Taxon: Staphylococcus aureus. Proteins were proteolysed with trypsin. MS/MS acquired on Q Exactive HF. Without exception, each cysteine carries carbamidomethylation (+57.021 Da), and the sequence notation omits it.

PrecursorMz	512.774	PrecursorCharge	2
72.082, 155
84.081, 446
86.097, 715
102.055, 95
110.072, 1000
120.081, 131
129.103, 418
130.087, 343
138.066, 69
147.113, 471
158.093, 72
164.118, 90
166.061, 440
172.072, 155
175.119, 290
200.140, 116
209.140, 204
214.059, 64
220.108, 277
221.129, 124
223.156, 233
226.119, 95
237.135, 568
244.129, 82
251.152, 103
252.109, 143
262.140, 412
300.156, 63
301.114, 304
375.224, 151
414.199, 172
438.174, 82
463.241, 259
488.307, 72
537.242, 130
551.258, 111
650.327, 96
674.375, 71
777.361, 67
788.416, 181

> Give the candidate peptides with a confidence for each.
1) VHNGEIIDK	secure, 99%

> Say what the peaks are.
147.113  y1
262.140  y2
375.224  y3
488.307  y4
674.375  y6
788.416  y7
463.241  y8(2+)
237.135  b2
537.242  b5
650.327  b6
129.103  y1-H2O
130.087  y1-NH3
244.129  y2-H2O
209.140  a2
172.072  internal NG
252.109  internal HN
300.156  internal GEI
301.114  internal NGE
414.199  internal NGEI
438.174  internal HNGE
72.082  V immonium
84.081  K-NH3 immonium
86.097  L/I immonium
102.055  E immonium
110.072  H immonium

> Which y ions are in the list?
y1, y2, y3, y4, y6, y7 and y8.

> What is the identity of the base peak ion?
Peak m/z 110.072 -> H immonium: the immonium ion of histidine.